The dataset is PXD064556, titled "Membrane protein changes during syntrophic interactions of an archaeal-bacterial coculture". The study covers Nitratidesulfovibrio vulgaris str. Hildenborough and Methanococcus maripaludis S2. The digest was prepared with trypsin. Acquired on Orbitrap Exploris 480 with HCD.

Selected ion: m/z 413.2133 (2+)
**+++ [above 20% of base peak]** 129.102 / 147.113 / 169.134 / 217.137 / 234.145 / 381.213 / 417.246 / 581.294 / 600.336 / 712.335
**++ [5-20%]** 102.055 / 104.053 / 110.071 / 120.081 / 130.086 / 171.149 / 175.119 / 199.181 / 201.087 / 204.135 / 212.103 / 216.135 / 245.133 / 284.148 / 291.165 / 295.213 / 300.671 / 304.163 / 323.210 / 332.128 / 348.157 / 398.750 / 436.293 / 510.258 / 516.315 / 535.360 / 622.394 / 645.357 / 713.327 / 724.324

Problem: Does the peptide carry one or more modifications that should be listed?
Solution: No modification to report.

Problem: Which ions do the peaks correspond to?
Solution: 102.055 [Imm-E] | 104.053 [Imm-M] | 120.081 [Imm-F] | 129.102 [y1-H2O] | 130.086 [y1-NH3] | 147.113 [y1] | 201.087 [int(AE)] | 216.135 [y2-H2O] | 217.137 [a2] | 234.145 [y2] | 245.133 [b2] | 332.128 [int(MAE)] | 348.157 [y6-NH3^2] | 381.213 [y3] | 510.258 [y4] | 581.294 [y5] | 712.335 [y6]

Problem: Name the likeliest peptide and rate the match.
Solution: LMAEFSK (confidence 0.99)
Apparently also in the isolation window: GDAHTIEVLER/3 at m/z 413.88, with 175.119 [y1] | 304.163 [y2] | 417.246 [y3] | 516.315 [y4] | 645.357 [y5] | 724.324 [b7]